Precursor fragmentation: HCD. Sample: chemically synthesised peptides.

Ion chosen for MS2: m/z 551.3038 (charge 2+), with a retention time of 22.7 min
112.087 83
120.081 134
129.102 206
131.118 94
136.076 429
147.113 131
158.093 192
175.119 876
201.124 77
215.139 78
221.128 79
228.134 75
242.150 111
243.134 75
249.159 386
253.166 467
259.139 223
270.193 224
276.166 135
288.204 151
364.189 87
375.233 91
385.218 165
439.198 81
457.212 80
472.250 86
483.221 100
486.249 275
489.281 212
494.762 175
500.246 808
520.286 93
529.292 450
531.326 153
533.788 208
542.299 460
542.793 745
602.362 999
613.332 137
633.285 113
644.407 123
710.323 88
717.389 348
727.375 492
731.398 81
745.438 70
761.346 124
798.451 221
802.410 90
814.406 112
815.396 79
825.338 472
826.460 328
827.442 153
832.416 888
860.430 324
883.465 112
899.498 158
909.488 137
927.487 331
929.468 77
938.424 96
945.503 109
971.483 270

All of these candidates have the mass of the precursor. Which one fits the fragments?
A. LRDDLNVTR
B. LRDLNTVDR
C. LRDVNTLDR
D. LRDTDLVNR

Answer: A (LRDDLNVTR). A count of matched b and y ions gives 15 for A, 7 for B, 7 for C and 7 for D.

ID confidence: very strong
Peaks accounted for: 112.087 [Imm-R-NH3], 158.093 [y1-NH3+], 175.119 [y1+], 201.124 [int(VT)], 228.134 [int(LN)], 253.166 [b2-NH3+], 259.139 [y2-NH3+], 270.193 [b2+], 276.166 [y2+], 364.189 [b6++], 375.233 [y3+], 385.218 [b3+], 472.250 [y4-NH3+], 483.221 [b4-NH3+], 486.249 [y8-NH3++], 489.281 [y4+], 494.762 [y8++], 500.246 [b4+], 542.299 [precursor-H2O++], 542.793 [precursor-NH3++], 602.362 [y5+], 613.332 [b5+], 717.389 [y6+], 727.375 [b6+], 814.406 [y7-H2O+], 815.396 [y7-NH3+], 832.416 [y7+], 899.498 [a8+], 909.488 [b8-H2O+], 927.487 [b8+], 971.483 [y8-NH3+]